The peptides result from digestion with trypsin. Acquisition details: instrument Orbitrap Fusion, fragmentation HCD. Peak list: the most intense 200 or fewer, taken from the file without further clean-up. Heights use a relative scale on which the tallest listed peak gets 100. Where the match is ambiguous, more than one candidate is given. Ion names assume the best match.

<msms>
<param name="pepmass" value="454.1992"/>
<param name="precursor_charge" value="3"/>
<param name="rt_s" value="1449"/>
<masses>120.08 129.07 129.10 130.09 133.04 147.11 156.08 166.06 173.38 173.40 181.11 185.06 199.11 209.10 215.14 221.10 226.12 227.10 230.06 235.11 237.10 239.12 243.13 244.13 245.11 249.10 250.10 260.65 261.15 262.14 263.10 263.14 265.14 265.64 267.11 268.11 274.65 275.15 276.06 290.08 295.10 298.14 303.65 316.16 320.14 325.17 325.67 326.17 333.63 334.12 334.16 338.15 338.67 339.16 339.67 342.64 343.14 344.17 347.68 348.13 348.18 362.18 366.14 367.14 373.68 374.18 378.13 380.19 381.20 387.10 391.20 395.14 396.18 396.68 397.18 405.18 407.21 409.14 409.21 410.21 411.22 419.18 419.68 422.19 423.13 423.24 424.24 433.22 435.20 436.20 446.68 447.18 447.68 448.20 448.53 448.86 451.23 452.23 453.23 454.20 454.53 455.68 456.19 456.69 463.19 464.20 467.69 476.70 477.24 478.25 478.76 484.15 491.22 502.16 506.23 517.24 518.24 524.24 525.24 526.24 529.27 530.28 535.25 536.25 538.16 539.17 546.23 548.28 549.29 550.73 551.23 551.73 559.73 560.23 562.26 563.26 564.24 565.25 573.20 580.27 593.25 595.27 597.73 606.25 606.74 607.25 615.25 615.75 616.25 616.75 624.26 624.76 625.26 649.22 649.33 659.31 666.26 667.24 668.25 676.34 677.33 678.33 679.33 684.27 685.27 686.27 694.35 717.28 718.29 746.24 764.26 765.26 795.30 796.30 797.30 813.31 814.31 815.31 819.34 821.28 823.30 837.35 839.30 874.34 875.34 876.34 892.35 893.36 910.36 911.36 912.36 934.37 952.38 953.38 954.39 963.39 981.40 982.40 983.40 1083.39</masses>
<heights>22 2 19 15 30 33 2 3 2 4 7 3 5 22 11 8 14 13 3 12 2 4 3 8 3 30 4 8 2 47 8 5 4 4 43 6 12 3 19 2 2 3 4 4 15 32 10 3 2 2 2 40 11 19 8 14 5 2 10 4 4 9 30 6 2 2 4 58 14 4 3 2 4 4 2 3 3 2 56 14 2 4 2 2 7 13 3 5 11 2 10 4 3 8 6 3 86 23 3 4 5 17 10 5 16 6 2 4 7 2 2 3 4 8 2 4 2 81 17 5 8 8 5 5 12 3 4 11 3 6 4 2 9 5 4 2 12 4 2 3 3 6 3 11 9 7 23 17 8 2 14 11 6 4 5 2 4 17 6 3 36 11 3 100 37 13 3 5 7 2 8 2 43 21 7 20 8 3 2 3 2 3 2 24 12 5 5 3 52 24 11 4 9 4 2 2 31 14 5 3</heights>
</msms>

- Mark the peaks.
  y5	684.27
b4	451.23
y4	524.24
b3	380.19
y3	409.21
y7	910.36
y2	262.14
y6-H2O	795.30
internal EH	267.11
internal EHA	338.15
y5 iso1	685.27
b6	677.33
y1	147.11
y8	981.40
imm C(cam)	133.04
internal EH-H2O	249.10
y7 iso1	911.36
b4 iso1	452.23
y10-H2O 2+	615.25
internal HA	209.10
imm F	120.08
y6-H2O iso1	796.30
y6	813.31
internal C(+57.02)D	276.06
b6 2+	339.16
y1-H2O	129.10
y5-NH3	667.24
y10-H2O 2+ iso1	615.75
y4 iso1	525.24
y1-NH3	130.09
internal EHA-H2O	320.14
y8 iso1	982.40
b3 iso1	381.20
b4 2+	226.12
y10 2+	624.26
y5 2+	342.64
y3 iso1	410.21
a4	423.24
y5 iso2	686.27
internal PE	227.10
b5 2+	274.65
internal C(+57.02)DFD	538.16
internal DF-CO	235.11
b5	548.28
y7 iso2	912.36
internal EHAP	435.20
y10 2+ iso1	624.76
b6 iso1	678.33
a2	215.14
y7-H2O 2+	446.68
b8	952.38
y9 2+	559.73
b3-H2O	362.18
y6 iso1	814.31
y10-H2O 2+ iso2	616.25
b6 2+ iso1	339.67
internal DF	263.10
p-H2O 3+	448.20
internal PEC(+57.02)DFD	764.26
y2-H2O	244.13
internal PEC(+57.02)D	502.16
internal C(+57.02)DF	423.13
internal HA-CO	181.11
y6-H2O iso2	797.30
p-H2O 3+ iso1	448.53
y5-NH3 iso1	668.25
y9-H2O 2+	550.73
y10 2+ iso2	625.26
internal EH iso1	268.11
internal PE-CO	199.11
y7-H2O	892.35
y8 iso2	983.40
y5 2+ iso1	343.14
b4-H2O	433.22
y2 iso1	263.14
a6	649.33
y4 iso2	526.24
p 3+ iso1	454.53
y9 2+ iso1	560.23
b7 2+	419.18
internal DFD	378.13
y5-H2O	666.26
p 3+	454.20
y7-H2O 2+ iso1	447.18
b8-H2O	934.37
b8 2+	476.70
y9-H2O 2+ iso1	551.23
b8 iso1	953.38
internal EH-H2O iso1	250.10
b7	837.35
b2	243.13
b4 iso2	453.23
b5 2+ iso1	275.15
internal C(+57.02)DFD iso1	539.17
y7-H2O iso1	893.36
y6 iso2	815.31
a4 iso1	424.24
b5 iso1	549.29
y2-NH3	245.11
internal APE	298.14
y3-H2O	391.20
y7-H2O 2+ iso2	447.68
p-H2O 3+ iso2	448.86
b6 iso2	679.33
b7-H2O	819.34
internal PEC(+57.02)DFD iso1	765.26
b6-H2O	659.31
internal EC(+57.02)	290.08
y8-H2O	963.39
internal EHAP iso1	436.20
y4-H2O	506.23
b8-H2O 2+	467.69
b8 iso2	954.39
y3 iso2	411.22
y5-H2O 2+	333.63
b7 2+ iso1	419.68
y9-H2O 2+ iso2	551.73

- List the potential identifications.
  LEHAPEC(+57.02)DFDK
Certainty: very strong, 99%
Lower-ranked matches: -